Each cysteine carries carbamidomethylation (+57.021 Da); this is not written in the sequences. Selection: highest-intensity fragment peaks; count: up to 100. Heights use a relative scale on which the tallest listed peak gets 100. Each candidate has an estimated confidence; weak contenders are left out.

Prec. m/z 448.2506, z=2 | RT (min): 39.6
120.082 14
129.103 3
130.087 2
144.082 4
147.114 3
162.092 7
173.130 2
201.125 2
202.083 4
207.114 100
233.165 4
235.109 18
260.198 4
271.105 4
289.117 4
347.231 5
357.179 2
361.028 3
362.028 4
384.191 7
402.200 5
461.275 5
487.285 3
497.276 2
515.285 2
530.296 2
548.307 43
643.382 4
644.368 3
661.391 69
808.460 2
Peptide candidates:
#1 SFISNSLK: about even
#2 SFLSNSLK: about even
Precursor neutral mass: 894.487 Da
Assignments (top candidate): {"120.082": "imm(F)", "129.103": "y1-H2O", "130.087": "y1-NH3", "147.114": "y1", "173.130": "internal IS-CO", "201.125": "internal IS", "202.083": "internal SN", "207.114": "a2", "235.109": "b2", "260.198": "y2", "271.105": "internal SNS-H2O", "289.117": "internal SNS", "347.231": "y3", "402.200": "internal ISNS", "461.275": "y4", "530.296": "y5-H2O", "548.307": "y5", "643.382": "y6-H2O", "644.368": "y6-NH3", "661.391": "y6", "808.460": "y7"}

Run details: Sample species: Homo sapiens. These are HCD spectra.